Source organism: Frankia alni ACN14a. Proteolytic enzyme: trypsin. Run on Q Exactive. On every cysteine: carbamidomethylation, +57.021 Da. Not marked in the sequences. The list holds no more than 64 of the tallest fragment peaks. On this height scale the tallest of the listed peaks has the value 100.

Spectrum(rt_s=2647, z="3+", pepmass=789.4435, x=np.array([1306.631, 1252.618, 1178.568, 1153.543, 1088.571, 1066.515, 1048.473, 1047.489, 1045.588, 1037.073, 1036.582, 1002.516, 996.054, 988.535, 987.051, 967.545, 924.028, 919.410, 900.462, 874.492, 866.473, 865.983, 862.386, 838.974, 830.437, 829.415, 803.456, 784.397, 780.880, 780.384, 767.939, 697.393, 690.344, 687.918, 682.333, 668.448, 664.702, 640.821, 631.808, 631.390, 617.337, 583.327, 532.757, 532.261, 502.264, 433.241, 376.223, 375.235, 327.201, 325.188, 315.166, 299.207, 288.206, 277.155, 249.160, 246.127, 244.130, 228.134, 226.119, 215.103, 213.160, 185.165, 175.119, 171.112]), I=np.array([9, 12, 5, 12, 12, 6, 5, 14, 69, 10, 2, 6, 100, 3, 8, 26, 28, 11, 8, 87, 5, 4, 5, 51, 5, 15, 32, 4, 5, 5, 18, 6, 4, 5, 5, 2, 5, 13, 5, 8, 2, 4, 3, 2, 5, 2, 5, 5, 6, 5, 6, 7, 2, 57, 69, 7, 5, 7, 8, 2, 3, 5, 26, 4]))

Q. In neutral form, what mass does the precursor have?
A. Subtract 1.00728 from the m/z and multiply the result by 3: 2365.309 Da.

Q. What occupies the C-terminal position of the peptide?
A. It is arginine (R).

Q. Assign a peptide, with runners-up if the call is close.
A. YLVGSVAAACLHQATRPVVVVR 99%

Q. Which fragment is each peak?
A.
175.12 y(1)
185.17 int. LV-CO
213.16 int. LV
226.12 int. VGS-H2O
244.13 int. VGS
249.16 a(2)
277.16 b(2)
315.17 int. GSVA
376.22 b(3)
433.24 b(4)
502.26 b(5)-H2O
668.45 y(6)
687.92 y(12)^2
697.39 y(20)^3
767.94 y(13)^2
803.46 y(14)^2
838.97 y(15)^2
865.98 y(16)-NH3^2
874.49 y(16)^2
924.03 y(17)^2
967.55 y(18)^2
987.05 y(19)-H2O^2
988.54 b(19)-H2O^2
996.05 y(19)^2
1036.58 y(20)-H2O^2
1037.07 y(20)-NH3^2
1045.59 y(20)^2
Likely co-fragmented peptide: AVGVVSDTELVNGYR, 2+, precursor 789.91. Ions: b(2) 171.11, b(3) 228.13, b(4) 327.20, y(9) 1066.52, y(10) 1153.54, y(11) 1252.62